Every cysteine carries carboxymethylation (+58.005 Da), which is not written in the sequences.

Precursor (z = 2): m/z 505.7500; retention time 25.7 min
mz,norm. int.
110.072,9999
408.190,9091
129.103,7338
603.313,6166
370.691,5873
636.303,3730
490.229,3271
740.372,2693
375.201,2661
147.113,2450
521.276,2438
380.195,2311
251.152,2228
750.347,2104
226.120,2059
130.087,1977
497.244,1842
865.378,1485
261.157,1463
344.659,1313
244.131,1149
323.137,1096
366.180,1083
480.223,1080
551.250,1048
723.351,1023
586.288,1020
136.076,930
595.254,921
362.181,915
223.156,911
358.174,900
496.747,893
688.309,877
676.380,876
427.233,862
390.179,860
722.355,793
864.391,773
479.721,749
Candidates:
1) [Formyl]-ELHLDNNK [90%]
Modified residues: formylation on the N-terminus; Monoisotopic mass: 1009.4829 Da; Precursor mass error: +2.5 ppm; Explained intensity: 88%
Peak annotations: 110.072 is immonium H, 408.190 is b3, 129.103 is y1-H2O, 603.313 is y5, 370.691 is y6^2, 636.303 is b5, 490.229 is y4, 740.372 is y6, 375.201 is y3, 147.113 is y1, 521.276 is b4, 380.195 is a3, 251.152 is internal-LH, 750.347 is b6, 130.087 is y1-NH3, 497.244 is prec-NH3^2, 261.157 is y2, 244.131 is y2-NH3, 366.180 is internal-HLD, 480.223 is internal-HLDN, 723.351 is y6-NH3, 586.288 is y5-NH3, 362.181 is y6-NH3^2, 223.156 is internal-LH-CO, 358.174 is y3-NH3, 496.747 is prec-H2O^2, 427.233 is y7^2, 390.179 is b3-H2O, 722.355 is a6, 864.391 is b7

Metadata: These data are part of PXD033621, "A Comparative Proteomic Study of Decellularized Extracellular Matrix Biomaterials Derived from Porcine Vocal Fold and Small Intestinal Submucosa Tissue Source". Sampled organism(s): Sus scrofa. Experimental condition: material: vocal fold; treatment: decellularized. Digestion was done with trypsin. Acquisition was done on Orbitrap Fusion.